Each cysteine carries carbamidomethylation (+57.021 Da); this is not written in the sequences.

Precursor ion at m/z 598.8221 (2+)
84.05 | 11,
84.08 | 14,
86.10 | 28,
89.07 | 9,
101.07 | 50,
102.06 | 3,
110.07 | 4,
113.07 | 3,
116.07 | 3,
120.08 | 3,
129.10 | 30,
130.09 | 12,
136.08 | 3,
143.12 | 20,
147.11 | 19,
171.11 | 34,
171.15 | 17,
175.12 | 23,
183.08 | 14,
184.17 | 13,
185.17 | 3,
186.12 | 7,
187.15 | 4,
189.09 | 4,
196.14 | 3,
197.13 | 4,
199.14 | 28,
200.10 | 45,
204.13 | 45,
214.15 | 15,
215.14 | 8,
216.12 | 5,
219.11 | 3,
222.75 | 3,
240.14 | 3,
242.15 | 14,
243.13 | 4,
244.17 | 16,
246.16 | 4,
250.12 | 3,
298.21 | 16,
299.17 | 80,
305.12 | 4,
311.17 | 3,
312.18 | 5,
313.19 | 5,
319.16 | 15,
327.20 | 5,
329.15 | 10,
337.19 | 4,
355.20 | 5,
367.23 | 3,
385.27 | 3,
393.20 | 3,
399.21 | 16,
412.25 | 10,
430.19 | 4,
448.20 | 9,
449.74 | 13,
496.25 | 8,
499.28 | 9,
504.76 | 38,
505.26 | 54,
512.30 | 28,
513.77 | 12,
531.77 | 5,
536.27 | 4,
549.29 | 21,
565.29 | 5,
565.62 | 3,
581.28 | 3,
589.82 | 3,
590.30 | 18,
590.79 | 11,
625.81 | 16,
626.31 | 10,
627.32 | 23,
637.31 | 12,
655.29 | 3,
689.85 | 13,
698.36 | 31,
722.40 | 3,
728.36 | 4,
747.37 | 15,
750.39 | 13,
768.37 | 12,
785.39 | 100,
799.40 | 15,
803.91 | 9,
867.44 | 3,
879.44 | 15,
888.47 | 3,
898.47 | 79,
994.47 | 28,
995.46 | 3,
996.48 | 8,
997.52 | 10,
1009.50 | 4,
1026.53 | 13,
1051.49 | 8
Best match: VAQLSADLSHR
Probability: 99%
Close rivals: -
Modifications: none; Calculated mass: 1195.6309 Da; Precursor error: -1.1 ppm; Share of listed intensity explained: 58%; Backbone bonds with an ion: 10 of 10; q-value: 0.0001; Protein's organism: Psylliodes chrysocephalus; Residues whose order the peaks leave open: none
Peak assignments:
| m/z | ion |
|---|---|
| 84.05 | immonium Q-NH3 |
| 86.10 | immonium L/I |
| 101.07 | immonium Q |
| 110.07 | immonium H |
| 143.12 | a(2)+ |
| 171.11 | b(2)+ |
| 175.12 | y(1)+ |
| 200.10 | internal AQ |
| 214.15 | internal QL-CO |
| 242.15 | internal QL |
| 299.17 | b(3)+ |
| 312.18 | y(2)+ |
| 313.19 | internal AQL |
| 393.20 | y(7)++ |
| 399.21 | y(3)+ |
| 412.25 | b(4)+ |
| 449.74 | y(8)++ |
| 499.28 | b(5)+ |
| 504.76 | y(9)-H2O++ |
| 505.26 | y(9)-NH3++ |
| 512.30 | y(4)+ |
| 513.77 | y(9)++ |
| 549.29 | y(10)++ |
| 589.82 | prec-H2O++ |
| 590.30 | prec-NH3++ |
| 627.32 | y(5)+ |
| 698.36 | y(6)+ |
| 768.37 | y(7)-NH3+ |
| 785.39 | y(7)+ |
| 898.47 | y(8)+ |
| 1009.50 | y(9)-NH3+ |
| 1026.53 | y(9)+ |

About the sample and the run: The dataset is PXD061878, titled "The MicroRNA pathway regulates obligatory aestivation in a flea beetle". This one is from Psylliodes chrysocephalus. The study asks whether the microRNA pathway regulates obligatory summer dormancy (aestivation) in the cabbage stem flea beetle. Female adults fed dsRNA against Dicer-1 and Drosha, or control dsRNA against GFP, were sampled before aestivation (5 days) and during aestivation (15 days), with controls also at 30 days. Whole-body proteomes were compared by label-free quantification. Experimental condition: material: whole body, adult females (pool of 4). Digestion protease: trypsin. Tandem mass spectra were obtained on Q Exactive by means of HCD fragmentation.